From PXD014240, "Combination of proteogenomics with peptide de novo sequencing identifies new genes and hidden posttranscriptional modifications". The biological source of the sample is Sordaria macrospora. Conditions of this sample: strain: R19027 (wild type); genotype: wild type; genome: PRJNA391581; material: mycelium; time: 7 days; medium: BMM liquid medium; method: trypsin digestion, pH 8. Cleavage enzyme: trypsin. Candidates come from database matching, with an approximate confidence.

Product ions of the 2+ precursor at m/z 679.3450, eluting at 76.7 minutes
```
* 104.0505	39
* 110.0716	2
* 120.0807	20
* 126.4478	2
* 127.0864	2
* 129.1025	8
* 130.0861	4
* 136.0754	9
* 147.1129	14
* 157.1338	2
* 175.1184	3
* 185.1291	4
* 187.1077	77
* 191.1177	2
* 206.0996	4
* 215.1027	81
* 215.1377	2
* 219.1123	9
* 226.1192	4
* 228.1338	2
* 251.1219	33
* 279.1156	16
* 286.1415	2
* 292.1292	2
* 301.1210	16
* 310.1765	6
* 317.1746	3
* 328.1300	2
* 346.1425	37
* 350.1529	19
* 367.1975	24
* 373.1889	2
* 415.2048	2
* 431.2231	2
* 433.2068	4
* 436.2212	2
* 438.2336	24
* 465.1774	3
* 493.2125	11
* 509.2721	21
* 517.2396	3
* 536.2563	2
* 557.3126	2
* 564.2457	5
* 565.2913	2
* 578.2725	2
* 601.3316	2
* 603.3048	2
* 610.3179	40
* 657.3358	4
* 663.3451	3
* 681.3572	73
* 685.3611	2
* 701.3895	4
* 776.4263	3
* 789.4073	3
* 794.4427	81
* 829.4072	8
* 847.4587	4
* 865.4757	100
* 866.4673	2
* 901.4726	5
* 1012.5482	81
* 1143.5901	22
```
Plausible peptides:
1) DVMFALATAAGYK [99%]
PTMs: none
Formula: C62H96N14O18S
Share of listed intensity explained: 90%
Cleavages seen: 11 of 12
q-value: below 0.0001
Protein's organism: Sordaria macrospora
Residues the ladder does not order: D1-V2
Fragment assignments:
- Imm-M, 104.0505
- Imm-F, 120.0807
- y1-H2O, 129.1025
- y1-NH3, 130.0861
- Imm-Y, 136.0754
- y1, 147.1129
- int. AL-CO, 157.1338
- int. AL, 185.1291
- a2, 187.1077
- int. FA-CO, 191.1177
- b2, 215.1027
- int. FA, 219.1123
- int. MF-CO, 251.1219
- int. MF, 279.1156
- int. AGY, 292.1292
- y2, 310.1765
- b3-H2O, 328.1300
- b3, 346.1425
- int. MFA, 350.1529
- y3, 367.1975
- y4, 438.2336
- b4, 493.2125
- y5, 509.2721
- a5, 536.2563
- b5, 564.2457
- y6, 610.3179
- y7-H2O, 663.3451
- y7, 681.3572
- y8-H2O, 776.4263
- y8, 794.4427
- y9, 865.4757
- y10, 1012.5482
- y11, 1143.5901